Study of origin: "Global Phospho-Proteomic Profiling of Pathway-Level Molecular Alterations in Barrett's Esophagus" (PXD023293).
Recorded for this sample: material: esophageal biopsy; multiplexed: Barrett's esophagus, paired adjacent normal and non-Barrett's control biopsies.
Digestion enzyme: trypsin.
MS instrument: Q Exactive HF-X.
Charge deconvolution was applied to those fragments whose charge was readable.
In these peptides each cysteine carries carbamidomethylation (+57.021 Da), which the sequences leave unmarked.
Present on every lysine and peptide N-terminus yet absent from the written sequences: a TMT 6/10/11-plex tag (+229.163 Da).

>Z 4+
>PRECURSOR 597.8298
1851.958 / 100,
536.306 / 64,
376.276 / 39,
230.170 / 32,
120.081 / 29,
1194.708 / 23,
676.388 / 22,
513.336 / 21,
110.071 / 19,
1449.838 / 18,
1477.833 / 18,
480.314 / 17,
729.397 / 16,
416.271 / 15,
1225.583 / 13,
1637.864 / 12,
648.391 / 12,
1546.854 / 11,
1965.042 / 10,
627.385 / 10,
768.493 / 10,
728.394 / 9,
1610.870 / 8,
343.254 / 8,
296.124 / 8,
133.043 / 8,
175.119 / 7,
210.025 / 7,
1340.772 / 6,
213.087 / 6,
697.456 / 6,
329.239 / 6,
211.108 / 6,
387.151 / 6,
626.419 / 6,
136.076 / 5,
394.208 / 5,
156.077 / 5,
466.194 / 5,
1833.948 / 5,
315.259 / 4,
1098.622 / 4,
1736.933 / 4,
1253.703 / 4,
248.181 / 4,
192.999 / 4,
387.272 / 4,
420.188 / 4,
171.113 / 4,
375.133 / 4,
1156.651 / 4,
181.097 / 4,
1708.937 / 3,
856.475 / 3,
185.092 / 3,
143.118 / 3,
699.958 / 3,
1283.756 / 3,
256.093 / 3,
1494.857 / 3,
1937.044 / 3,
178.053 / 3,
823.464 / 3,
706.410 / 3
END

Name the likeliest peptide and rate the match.
VSPYPTFNPSSDVAALHK (99%)

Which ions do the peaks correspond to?
110.071: H immonium; 120.081: F immonium; 136.076: Y immonium; 230.170: cleaved tag; 329.239: b1; 376.276: y1; 387.151: int PSSD; 416.271: b2; 513.336: y2; 626.419: y3; 648.391: a4; 676.388: b4; 697.456: y4; 768.493: y5; 856.475: b6-H2O; 1156.651: y9; 1253.703: y10

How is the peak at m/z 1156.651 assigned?
Assignment for m/z 1156.651: y9, i.e. the last 9 residues (SSDVAALHK), charge 1+.

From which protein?
Annexin A1 (ANXA1, P04083), residues 36 to 53.

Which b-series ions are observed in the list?
b1, b2 and b4.

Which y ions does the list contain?
y1, y2, y3, y4, y5, y9 and y10.